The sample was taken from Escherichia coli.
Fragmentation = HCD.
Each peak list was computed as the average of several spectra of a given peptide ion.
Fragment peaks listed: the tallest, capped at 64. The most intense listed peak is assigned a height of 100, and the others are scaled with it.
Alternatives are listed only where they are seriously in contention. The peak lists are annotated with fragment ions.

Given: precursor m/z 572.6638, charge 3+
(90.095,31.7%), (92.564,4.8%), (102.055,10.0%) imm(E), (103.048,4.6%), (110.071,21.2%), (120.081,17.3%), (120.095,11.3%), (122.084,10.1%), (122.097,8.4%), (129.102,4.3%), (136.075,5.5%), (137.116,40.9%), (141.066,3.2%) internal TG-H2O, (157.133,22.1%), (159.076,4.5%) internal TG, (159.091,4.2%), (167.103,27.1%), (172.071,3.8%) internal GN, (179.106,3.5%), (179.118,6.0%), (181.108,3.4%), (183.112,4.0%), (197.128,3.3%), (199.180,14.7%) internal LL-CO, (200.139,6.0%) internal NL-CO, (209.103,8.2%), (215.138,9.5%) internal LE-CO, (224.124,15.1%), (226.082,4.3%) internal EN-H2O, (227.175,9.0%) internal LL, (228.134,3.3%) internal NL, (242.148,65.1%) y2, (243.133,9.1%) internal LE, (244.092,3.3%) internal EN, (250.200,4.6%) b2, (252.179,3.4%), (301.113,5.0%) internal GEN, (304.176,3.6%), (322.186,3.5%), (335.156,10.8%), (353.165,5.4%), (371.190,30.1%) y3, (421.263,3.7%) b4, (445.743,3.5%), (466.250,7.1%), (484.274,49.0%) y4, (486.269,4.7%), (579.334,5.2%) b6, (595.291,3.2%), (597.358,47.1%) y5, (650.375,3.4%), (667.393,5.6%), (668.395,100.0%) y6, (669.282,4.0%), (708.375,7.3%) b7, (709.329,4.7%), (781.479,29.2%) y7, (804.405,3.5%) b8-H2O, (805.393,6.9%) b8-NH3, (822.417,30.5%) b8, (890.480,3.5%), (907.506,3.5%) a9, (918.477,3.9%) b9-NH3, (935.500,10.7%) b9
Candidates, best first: {"LK(+8.01)GNTGENLLALLEGR(+10.01)": "98%"}
Mods: a heavy SILAC label on K2 and a heavy SILAC label on R16
Monoisotopic mass: 1714.9697 Da
Intensity explained: 60%
From protein: Small ribosomal subunit protein uS4 (rpsD, P0A7V8)
Order not shown by the fragments: L1-K2, G3-N4, T5-G6, G15-R16